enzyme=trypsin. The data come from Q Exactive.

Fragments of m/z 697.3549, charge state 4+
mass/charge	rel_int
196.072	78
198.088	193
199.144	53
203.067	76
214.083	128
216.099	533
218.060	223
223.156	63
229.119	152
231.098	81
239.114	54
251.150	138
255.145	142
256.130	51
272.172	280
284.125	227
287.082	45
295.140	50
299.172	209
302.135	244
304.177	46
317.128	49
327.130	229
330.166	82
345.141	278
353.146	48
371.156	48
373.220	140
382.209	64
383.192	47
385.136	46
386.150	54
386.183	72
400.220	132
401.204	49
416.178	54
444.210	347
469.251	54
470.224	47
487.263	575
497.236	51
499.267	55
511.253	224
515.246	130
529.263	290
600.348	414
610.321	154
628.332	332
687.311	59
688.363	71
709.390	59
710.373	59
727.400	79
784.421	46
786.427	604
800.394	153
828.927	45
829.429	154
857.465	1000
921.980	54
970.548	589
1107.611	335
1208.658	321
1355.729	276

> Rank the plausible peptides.
AINTEVVGC[+57.0215]SVDSVFTHLAWINTPR
Estimated confidence: confident, 99%

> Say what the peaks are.
- 198.088: NT-H2O internal
- 199.144: VV internal
- 203.067: DS internal
- 216.099: NT internal
- 218.060: GC[+57.0215] internal
- 223.156: HL-CO internal
- 229.119: EV internal
- 231.098: TE internal
- 239.114: TH internal
- 251.150: HL internal
- 255.145: y2-NH3
- 272.172: y2
- 284.125: SVD-H2O internal
- 299.172: b3
- 302.135: SVD internal
- 317.128: VGC[+57.0215] internal
- 327.130: NTE-H2O internal
- 330.166: TEV internal
- 345.141: NTE internal
- 373.220: y3
- 382.209: b4-H2O
- 383.192: b4-NH3
- 386.183: FTH internal
- 400.220: b4
- 401.204: VDSV internal
- 444.210: NTEV internal
- 469.251: y4-H2O
- 487.263: y4
- 499.267: FTHL internal
- 511.253: b5-H2O
- 529.263: b5
- 600.348: y5
- 610.321: b6-H2O
- 628.332: b6
- 709.390: b7-H2O
- 710.373: b7-NH3
- 727.400: b7
- 784.421: b8
- 786.427: y6
- 828.927: y14++
- 857.465: y7
- 921.980: y16++
- 970.548: y8
- 1107.611: y9
- 1208.658: y10
- 1355.729: y11